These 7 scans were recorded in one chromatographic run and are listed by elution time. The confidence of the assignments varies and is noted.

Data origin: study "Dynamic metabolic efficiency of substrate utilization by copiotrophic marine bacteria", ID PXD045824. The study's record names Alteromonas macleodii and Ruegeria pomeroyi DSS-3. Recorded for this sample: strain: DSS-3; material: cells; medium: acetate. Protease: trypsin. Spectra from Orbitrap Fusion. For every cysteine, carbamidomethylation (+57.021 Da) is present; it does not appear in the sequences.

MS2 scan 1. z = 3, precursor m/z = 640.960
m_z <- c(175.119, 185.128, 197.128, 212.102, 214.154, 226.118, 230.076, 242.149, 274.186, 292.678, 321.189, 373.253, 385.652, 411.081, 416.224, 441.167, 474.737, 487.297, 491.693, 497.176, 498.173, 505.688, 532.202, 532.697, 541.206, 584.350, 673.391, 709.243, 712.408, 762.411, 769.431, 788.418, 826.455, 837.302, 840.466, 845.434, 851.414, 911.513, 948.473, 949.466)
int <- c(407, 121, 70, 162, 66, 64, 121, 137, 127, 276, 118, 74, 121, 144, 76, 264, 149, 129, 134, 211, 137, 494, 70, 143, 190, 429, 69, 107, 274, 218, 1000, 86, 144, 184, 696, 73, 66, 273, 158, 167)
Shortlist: unknown
Neutral mass: 1919.858 Da

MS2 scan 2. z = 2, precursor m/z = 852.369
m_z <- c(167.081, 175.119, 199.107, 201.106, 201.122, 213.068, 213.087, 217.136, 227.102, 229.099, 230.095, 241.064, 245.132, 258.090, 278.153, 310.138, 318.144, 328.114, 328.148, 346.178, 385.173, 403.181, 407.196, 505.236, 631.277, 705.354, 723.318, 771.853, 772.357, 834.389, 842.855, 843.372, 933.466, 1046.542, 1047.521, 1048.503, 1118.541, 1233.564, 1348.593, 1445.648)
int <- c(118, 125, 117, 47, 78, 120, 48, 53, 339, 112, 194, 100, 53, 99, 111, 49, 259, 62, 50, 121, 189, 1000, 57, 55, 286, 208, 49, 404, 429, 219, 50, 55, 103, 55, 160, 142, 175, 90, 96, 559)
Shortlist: no reliable match
Neutral mass: 1702.723 Da
Several fragments fit a peptide of similar m/z: CPPDDANVESLSGGER (2+, m/z 851.87): y1 175.12, b2 258.09, y5 505.24, y7 705.35, y8 834.39, y9 933.47, y11 1118.54, y12 1233.56, y13 1348.59, y14 1445.65

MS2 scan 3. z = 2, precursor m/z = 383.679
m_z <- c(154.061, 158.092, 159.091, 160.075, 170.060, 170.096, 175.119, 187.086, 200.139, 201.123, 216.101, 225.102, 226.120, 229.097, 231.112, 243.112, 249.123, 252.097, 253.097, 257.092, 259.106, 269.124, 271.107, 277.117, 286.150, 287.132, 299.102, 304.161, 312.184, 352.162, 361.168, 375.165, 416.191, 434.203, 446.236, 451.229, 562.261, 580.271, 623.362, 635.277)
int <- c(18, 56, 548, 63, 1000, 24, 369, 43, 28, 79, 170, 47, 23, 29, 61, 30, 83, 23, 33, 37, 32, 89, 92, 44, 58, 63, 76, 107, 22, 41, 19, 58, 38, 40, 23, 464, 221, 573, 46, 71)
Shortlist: unknown
Neutral mass: 765.343 Da

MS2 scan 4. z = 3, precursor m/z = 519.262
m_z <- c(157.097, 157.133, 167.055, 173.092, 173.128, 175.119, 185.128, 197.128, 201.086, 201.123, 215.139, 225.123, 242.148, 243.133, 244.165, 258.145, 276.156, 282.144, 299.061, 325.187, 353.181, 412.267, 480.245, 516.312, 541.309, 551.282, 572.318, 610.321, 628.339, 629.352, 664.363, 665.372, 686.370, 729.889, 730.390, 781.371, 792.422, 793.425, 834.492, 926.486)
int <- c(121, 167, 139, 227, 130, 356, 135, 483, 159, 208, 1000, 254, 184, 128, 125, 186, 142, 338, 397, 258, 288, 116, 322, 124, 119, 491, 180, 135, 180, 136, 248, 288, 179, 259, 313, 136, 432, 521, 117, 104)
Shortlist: unknown
Neutral mass: 1554.764 Da

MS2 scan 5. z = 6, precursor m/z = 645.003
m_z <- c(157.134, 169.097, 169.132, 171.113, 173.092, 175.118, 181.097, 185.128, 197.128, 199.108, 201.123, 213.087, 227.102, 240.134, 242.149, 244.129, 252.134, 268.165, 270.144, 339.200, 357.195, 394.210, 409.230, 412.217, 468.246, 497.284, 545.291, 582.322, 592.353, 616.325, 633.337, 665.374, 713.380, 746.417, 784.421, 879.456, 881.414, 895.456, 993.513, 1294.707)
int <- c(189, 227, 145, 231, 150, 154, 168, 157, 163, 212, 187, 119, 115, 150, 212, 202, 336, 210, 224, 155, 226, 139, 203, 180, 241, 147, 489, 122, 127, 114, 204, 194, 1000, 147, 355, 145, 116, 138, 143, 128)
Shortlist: unidentified
Neutral mass: 3863.974 Da

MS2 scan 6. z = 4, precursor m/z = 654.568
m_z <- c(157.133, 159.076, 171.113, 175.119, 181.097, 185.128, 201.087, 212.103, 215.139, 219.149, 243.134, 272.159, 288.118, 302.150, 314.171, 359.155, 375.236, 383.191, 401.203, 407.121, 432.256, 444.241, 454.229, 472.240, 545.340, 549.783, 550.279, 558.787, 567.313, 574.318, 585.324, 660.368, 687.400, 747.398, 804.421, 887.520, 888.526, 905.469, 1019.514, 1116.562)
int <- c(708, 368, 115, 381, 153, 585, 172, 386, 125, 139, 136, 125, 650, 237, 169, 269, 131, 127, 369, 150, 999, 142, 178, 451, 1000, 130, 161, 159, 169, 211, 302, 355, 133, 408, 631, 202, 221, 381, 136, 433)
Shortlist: unknown
Neutral mass: 2614.243 Da

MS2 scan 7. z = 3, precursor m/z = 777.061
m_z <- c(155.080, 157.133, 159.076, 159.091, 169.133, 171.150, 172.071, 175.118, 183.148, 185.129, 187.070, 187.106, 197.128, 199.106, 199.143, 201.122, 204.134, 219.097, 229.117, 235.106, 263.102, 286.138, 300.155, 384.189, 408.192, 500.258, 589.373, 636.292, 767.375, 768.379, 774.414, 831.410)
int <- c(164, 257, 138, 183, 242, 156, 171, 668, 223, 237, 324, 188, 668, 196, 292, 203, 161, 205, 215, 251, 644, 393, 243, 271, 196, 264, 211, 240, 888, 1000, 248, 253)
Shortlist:
* FDIAALYHAFGALTAPVYCTK (low, 60%)
* something unlisted (low, 40%)
Neutral mass: 2328.161 Da
Annotation:
235.11	a2
263.10	b2
300.16	int. DIA
384.19	y6++
408.19	y3
500.26	b5-H2O
767.38	y6
768.38	y14++